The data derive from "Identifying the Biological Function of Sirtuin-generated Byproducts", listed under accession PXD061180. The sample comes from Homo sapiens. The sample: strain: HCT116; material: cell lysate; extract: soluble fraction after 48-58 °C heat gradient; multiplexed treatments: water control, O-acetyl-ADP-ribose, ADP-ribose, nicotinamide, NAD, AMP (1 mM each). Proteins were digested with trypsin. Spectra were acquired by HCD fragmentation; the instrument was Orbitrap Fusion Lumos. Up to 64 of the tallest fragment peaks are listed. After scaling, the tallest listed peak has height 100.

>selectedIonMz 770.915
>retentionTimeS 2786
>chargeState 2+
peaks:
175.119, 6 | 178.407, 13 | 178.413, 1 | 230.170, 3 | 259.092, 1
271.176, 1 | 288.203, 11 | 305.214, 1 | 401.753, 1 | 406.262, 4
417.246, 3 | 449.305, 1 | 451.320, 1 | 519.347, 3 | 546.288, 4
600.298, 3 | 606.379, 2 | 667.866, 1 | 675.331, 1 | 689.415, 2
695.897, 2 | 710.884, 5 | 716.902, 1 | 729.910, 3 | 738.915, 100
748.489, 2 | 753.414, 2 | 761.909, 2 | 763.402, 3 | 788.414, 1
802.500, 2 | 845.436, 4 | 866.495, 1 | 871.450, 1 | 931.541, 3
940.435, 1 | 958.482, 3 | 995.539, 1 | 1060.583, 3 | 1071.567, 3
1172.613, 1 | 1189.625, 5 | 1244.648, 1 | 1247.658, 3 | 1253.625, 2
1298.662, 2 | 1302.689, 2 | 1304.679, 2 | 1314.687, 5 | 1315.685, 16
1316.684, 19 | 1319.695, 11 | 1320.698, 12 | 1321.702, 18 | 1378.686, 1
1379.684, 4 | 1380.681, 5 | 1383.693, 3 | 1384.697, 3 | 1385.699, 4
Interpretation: [+304.2071]-TLSM[+15.9949]IEEEIR
Confidence in the match: 0.90
Other possibilities: none in contention
Share of listed intensity explained: 52%; Backbone bonds with an ion: 9 of 9; Source protein: PALM2-AKAP2 fusion protein (PALM2AKAP2, Q9Y2D5); Location: 949-958; Precursor neutral mass: 1539.815 Da
Interpreted peaks: 738.92 -> parent-CH4SO²⁺; 288.20 -> y2; 175.12 -> y1; 1189.63 -> b8-CH4SO; 546.29 -> y4; 406.26 -> b1; 1071.57 -> y9-CH4SO; 931.54 -> b6-CH4SO; 417.25 -> y3; 1060.58 -> b7-CH4SO; 958.48 -> y8-CH4SO; 519.35 -> b2; 753.41 -> b4; 1253.63 -> b8; 689.42 -> b4-CH4SO; 802.50 -> b5-CH4SO; 606.38 -> b3; 761.91 -> parent-H2O²⁺; 271.18 -> y2-NH3; 871.45 -> y7-CH4SO; 866.50 -> b5; 995.54 -> b6; 305.21 -> whole tag; 788.41 -> y6; 675.33 -> y5